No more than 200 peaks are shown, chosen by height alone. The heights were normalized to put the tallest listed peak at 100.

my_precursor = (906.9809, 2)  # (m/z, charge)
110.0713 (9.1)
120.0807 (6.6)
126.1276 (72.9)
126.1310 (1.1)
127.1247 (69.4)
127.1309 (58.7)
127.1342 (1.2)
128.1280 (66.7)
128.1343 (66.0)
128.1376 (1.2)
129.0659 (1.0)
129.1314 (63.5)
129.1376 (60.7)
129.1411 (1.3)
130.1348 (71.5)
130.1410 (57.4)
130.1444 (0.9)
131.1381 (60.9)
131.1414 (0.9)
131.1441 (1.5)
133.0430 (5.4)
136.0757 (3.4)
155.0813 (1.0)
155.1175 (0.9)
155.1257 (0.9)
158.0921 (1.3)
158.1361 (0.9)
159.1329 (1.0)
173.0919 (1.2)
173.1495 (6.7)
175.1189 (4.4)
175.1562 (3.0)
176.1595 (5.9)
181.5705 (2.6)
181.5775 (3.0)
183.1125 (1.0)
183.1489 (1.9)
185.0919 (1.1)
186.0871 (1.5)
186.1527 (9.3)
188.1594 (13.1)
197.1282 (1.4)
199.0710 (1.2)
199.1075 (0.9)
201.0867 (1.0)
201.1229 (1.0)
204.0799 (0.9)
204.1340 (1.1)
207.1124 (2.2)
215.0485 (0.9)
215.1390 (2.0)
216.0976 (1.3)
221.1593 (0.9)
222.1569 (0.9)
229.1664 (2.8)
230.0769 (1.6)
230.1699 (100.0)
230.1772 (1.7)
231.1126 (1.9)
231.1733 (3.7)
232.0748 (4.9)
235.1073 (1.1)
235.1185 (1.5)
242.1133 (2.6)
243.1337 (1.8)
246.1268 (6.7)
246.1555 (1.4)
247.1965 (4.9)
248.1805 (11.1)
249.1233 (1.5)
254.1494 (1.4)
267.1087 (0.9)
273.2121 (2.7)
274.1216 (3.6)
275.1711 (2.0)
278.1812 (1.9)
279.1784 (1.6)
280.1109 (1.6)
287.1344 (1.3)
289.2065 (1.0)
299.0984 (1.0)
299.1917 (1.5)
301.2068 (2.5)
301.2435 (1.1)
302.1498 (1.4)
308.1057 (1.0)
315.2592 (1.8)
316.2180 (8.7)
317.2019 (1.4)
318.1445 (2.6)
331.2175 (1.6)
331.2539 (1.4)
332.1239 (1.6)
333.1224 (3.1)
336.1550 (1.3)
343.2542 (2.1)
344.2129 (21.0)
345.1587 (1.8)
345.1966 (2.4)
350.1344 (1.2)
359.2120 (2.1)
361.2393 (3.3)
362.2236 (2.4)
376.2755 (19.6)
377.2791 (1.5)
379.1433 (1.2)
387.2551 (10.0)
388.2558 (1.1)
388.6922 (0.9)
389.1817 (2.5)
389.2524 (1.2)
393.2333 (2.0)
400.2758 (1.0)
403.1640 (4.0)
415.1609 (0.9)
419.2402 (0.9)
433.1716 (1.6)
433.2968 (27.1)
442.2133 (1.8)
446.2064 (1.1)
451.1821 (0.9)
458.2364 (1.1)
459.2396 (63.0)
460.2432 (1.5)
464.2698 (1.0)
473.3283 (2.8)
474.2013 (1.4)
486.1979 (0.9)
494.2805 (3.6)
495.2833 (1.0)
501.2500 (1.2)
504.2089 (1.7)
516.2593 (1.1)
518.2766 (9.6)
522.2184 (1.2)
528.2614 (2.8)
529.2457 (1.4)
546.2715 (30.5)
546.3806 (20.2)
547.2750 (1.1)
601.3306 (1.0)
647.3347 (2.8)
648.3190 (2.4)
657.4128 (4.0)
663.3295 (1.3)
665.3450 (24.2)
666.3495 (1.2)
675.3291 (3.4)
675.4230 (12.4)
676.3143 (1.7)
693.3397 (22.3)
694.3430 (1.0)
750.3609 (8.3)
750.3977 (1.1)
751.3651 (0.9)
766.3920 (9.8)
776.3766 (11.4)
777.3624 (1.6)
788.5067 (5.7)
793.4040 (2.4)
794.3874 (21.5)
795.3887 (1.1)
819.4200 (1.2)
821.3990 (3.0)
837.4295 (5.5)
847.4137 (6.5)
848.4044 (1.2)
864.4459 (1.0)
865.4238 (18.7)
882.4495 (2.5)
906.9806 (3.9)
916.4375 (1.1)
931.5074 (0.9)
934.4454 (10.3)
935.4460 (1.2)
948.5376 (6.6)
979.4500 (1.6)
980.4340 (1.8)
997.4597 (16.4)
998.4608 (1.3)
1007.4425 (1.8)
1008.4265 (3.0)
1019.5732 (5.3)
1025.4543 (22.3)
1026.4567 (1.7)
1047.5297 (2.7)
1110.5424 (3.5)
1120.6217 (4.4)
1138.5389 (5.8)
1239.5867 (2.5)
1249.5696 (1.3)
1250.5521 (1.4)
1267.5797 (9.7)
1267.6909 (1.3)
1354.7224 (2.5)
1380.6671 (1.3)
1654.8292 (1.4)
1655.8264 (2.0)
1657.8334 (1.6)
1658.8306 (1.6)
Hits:
* [TMT6plex]-NDSFTAC[Carbamidomethyl]IELGK[TMT6plex] (confidence 99%)
Formula: C73[13C]8H131N17[15N]2O25S
Calculated monoisotopic mass: 1811.9493 Da
Precursor error: -1.1 ppm
Intensity explained: 84%
Bonds covered: 11 of 11
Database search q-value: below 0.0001
Stretches of unproven order: none
Peak assignments: immonium F at 120.0807, tag reporter at 126.1276, tag reporter at 126.1310, tag reporter at 127.1247, tag reporter at 127.1309, tag reporter at 127.1342, tag reporter at 128.1280, tag reporter at 128.1343, tag reporter at 128.1376, tag reporter at 129.1314, tag reporter at 129.1376, tag reporter at 129.1411, tag reporter at 130.1348, tag reporter at 130.1410, tag reporter at 130.1444, tag reporter at 131.1381, tag reporter at 131.1414, tag reporter at 131.1441, immonium C(cam) at 133.0430, internal-TA-H2O at 155.0813, internal-TA at 173.0919, internal-AC[Carbamidomethyl]-CO at 204.0799, internal-SF-CO at 207.1124, internal-IE-CO at 215.1390, tag ion at 230.1699, internal-FT-H2O at 231.1126, tag ion+i at 231.1733, internal-AC[Carbamidomethyl] at 232.0748, internal-SF at 235.1073, internal-IE at 243.1337, internal-C[Carbamidomethyl]I-CO at 246.1268, internal-FT at 249.1233, internal-C[Carbamidomethyl]I at 274.1216, a1 at 316.2180, internal-SFT-H2O at 318.1445, internal-DSF-H2O at 332.1239, internal-TAC[Carbamidomethyl] at 333.1224, internal-SFT at 336.1550, b1 at 344.2129, internal-AC[Carbamidomethyl]I at 345.1587, internal-DSF at 350.1344, y1 at 376.2755, y1+i at 377.2791, internal-C[Carbamidomethyl]IE at 403.1640, y2 at 433.2968, b2-NH3 at 442.2133, internal-TAC[Carbamidomethyl]I at 446.2064, internal-DSFT at 451.1821, b2 at 459.2396, b2+i at 460.2432, internal-AC[Carbamidomethyl]IE at 474.2013, a3 at 518.2766, b3-H2O at 528.2614, b3-NH3 at 529.2457, b3 at 546.2715, y3 at 546.3806, b3+i at 547.2750, y4-H2O at 657.4128, a4 at 665.3450, a4+i at 666.3495, b4-H2O at 675.3291, y4 at 675.4230, b4-NH3 at 676.3143, b4 at 693.3397, b4+i at 694.3430, a5 at 766.3920, b5-H2O at 776.3766, b5-NH3 at 777.3624, y5 at 788.5067, b5 at 794.3874, b5+i at 795.3887, a6 at 837.4295, b6-H2O at 847.4137, b6-NH3 at 848.4044, b6 at 865.4238, precursor^2 at 906.9806, y6-NH3 at 931.5074, y6 at 948.5376, a7 at 997.4597, a7+i at 998.4608, b7-H2O at 1007.4425, b7-NH3 at 1008.4265, y7 at 1019.5732, b7 at 1025.4543, b7+i at 1026.4567, a8 at 1110.5424, y8 at 1120.6217, b8 at 1138.5389, a9 at 1239.5867, b9-H2O at 1249.5696, b9-NH3 at 1250.5521, b9 at 1267.5797, y9 at 1267.6909, y10 at 1354.7224, b10 at 1380.6671

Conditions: The analysed material came from Mus musculus. The sample: strain: C57BL/6J background; material: hippocampus; time: postnatal day 20; extract: total proteome (phospho-enrichment flow-through), high-pH reversed-phase fraction; tmt mix: 5 control and 5 Ndr1/2 double knockout hippocampi; fraction: high-pH fraction 4. Protein cleavage by trypsin. Which instrument and fragmentation? Orbitrap Eclipse and HCD.